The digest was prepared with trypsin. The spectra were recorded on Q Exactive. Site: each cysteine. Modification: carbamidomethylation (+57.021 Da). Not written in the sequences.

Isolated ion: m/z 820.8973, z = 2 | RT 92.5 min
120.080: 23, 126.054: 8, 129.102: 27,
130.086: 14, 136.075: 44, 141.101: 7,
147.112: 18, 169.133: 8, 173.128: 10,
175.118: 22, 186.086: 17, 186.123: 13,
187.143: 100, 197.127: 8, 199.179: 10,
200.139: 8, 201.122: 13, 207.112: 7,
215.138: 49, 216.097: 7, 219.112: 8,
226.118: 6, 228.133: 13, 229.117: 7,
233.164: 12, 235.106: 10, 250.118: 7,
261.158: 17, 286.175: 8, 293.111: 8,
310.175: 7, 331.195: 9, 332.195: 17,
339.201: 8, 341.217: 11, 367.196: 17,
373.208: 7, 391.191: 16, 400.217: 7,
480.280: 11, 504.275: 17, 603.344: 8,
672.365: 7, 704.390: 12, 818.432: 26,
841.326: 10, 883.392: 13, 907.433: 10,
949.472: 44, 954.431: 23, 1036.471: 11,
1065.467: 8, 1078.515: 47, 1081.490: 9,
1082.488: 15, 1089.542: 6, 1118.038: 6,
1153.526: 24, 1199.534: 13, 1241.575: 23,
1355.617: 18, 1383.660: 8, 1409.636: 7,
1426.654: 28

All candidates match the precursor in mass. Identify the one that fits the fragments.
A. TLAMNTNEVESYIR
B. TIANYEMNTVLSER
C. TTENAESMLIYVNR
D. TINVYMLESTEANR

Answer: B (TIANYEMNTVLSER). Ion types: b and y; matched: 5 for A, 14 for B, 1 for C and 3 for D.

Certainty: secure
Fragment matches: 136.075: Y immonium | 173.128: internal TV-CO | 175.118: y(1) | 186.086: internal AN | 187.143: a(2) | 197.127: b(2)-H2O | 201.122: internal TV | 215.138: b(2) | 216.097: internal NT | 286.175: b(3) | 293.111: internal YE | 391.191: y(3) | 400.217: b(4) | 504.275: y(4) | 603.344: y(5) | 704.390: y(6) | 818.432: y(7) | 949.472: y(8) | 1078.515: y(9) | 1241.575: y(10) | 1355.617: y(11) | 1409.636: y(12)-NH3 | 1426.654: y(12)